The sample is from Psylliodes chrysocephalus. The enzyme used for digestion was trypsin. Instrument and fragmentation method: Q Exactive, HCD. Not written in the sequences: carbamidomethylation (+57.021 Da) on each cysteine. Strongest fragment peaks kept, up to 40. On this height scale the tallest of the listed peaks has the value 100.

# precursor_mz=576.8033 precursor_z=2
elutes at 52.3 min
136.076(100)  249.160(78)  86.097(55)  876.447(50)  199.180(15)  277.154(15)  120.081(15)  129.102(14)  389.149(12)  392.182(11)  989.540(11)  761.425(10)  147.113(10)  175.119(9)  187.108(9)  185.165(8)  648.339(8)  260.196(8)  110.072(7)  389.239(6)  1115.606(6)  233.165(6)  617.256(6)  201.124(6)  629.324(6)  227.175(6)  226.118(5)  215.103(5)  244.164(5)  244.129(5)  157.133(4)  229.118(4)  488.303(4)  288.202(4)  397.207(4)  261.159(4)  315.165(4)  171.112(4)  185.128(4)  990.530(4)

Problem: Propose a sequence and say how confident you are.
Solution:
#1 YLDLCVELK, 99%

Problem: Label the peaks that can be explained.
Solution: 136.076 (immonium Y), 249.160 (a2), 86.097 (immonium L/I), 876.447 (y7), 277.154 (b2), 129.102 (y1-H2O), 389.149 (internal-DLC), 392.182 (b3), 989.540 (y8), 761.425 (y6), 147.113 (y1), 648.339 (y5), 260.196 (y2), 389.239 (y3), 201.124 (internal-LD-CO), 229.118 (internal-LD), 488.303 (y4)

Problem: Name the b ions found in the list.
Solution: b2 and b3.